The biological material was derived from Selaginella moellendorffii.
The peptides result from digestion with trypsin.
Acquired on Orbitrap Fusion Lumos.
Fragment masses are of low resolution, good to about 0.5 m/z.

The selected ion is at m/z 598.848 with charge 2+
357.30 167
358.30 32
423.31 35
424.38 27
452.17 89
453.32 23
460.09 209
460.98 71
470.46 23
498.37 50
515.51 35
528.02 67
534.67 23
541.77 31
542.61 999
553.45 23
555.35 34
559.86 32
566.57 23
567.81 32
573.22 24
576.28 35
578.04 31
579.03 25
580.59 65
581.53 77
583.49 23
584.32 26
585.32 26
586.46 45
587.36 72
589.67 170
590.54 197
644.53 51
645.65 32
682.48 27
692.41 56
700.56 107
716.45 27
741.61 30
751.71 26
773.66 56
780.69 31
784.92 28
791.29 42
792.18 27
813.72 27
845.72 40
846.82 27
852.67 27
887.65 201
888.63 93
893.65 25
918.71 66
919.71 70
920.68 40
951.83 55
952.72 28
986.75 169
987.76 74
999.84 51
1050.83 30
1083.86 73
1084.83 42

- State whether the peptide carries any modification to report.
  No, none to report.

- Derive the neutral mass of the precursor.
  Applying (m/z − 1.00728) × 2 yields 1195.681 Da.

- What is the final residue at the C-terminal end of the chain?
  It is lysine (K).

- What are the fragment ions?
  y5: 515.51
y6: 644.53
y7: 773.66
y8: 887.65
y9: 986.75
y10: 1083.86
y10 2+: 542.61
b5: 553.45
b6: 682.48
b8: 852.67
b9: 951.83
b10: 1050.83
y8 isotope: 888.63
b9 isotope: 952.72
y9 isotope: 987.76
y10 isotope: 1084.83

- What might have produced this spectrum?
  IPVNEEGLVVK
Conf.: near certain, 99%

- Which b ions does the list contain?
  b5, b6, b8, b9 and b10.